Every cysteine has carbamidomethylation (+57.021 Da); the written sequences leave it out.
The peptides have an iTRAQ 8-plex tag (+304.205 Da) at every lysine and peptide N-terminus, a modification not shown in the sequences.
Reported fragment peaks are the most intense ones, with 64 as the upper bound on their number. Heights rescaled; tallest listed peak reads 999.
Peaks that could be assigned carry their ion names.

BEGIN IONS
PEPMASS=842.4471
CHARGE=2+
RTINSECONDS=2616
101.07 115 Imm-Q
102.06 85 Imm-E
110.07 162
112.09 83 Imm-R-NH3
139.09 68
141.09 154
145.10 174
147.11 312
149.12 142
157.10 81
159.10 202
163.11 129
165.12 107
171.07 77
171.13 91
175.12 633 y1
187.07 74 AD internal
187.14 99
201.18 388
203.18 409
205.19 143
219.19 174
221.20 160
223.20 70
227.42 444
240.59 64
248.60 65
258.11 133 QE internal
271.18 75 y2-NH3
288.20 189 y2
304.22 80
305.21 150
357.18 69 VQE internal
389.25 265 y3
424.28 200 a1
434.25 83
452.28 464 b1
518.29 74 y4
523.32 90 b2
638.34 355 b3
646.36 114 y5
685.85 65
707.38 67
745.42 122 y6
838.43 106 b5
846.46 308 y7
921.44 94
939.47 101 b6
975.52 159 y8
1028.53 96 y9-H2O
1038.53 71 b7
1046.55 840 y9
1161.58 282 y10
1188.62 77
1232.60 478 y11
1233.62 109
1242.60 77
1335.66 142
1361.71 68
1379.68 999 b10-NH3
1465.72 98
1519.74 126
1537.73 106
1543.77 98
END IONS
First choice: FADAETVQETLR
Confidence: 0.99
Elemental formula: C66[13C]7H118N19[15N]O25; Error: +0.8 ppm; Matched intensity: 56%; Backbone bonds with an ion: 11 of 11; Protein match: Conserved oligomeric Golgi complex subunit 1 (COG1, A0A452ELU3); Position in protein: 578-589; Organism: Capra hircus; Residues the ladder does not order: none

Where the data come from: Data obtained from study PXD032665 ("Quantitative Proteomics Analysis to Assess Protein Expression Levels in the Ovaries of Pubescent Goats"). The sample originates from Capra hircus. Sample conditions: strain: Anhui white goat; material: ovary; itraq mix: prepubertal and pubertal ovaries. The digesting enzyme was trypsin. Run on Q Exactive HF.